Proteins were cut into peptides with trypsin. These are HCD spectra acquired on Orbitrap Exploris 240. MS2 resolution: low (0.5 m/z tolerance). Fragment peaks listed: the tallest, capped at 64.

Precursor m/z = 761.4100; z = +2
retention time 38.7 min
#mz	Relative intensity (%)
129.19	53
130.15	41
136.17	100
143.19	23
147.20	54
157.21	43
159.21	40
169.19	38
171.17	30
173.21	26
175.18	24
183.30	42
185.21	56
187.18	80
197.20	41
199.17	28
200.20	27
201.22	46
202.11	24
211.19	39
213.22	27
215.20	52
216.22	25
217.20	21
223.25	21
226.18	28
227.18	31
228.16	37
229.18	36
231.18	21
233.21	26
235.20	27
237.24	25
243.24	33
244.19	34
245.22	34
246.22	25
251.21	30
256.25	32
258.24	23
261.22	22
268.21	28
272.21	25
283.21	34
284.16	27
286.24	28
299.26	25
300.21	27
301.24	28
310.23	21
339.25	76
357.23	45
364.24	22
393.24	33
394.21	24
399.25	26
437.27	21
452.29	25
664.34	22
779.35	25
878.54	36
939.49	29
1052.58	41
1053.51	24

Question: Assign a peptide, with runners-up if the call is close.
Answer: AAITILNSESEFVK
Confidence in the match: 0.99

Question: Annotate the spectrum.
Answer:
mz,ion
147.20,y1
393.24,y3
939.49,y8
1052.58,y9
143.19,b2
256.25,b3
357.23,b4
129.19,y1-H2O
339.25,b4-H2O
452.29,b5-H2O
228.16,a3 or y2-H2O
1053.51,y9 isotope

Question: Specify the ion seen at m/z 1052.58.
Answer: At m/z 1052.58 the ion is y9, which denotes the last 9 residues (LNSESEFVK), charge 1+.

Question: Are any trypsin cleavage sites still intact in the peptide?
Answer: Zero.

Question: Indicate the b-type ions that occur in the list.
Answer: b2, b3 and b4.